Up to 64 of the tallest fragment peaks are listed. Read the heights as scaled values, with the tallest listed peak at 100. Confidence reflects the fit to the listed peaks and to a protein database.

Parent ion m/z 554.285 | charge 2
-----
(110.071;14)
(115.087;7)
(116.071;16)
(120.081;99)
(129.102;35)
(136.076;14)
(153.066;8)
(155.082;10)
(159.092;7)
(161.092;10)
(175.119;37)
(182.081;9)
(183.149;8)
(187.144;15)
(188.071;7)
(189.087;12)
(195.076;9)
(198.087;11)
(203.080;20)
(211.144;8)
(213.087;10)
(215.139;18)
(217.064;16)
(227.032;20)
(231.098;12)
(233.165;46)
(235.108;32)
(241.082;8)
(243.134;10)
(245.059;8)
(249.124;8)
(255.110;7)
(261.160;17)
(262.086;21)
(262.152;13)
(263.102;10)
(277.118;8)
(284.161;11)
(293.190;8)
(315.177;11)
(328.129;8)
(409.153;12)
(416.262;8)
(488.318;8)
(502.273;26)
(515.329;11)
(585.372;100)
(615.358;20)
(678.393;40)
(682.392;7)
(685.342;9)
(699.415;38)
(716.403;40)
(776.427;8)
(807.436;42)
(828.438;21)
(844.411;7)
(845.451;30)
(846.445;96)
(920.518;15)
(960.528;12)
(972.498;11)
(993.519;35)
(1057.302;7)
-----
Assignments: y1 (175.119), y2 (262.152), y4 (488.318), y5 (585.372), y5^2 (293.190), y6 (699.415), y8 (960.528), b2 (262.086), b3 (409.153), y6-17 (682.392), b2-64 (198.087), b2-17 (245.059), immonium F (120.081)
What it could be:
#1 M[Oxidation]NFNPIISR - 0.99
Mods: oxidation on M1 | Molecular formula: C48H78N14O14S | Intensity explained: 30% | Bond coverage: 7 of 8 | Source protein: NAD(P)H dehydrogenase [quinone] 1 (NQO1, P15559) | Location: 45-53 | Species: Homo sapiens | Observed mass: 1106.555 Da

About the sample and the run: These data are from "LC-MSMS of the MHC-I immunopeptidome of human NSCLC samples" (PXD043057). The sample derives from Homo sapiens. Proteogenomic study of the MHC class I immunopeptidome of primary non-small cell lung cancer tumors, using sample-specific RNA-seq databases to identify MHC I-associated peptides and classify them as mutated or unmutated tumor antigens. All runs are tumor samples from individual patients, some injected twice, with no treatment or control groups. The sample: material: lung tumor tissue; clinical group: non-small cell lung carcinoma; extract: MHC class I immunoprecipitation (W6/32), eluted peptides. Note that the peptides were measured with no protease digestion. Data acquired on orbitrap.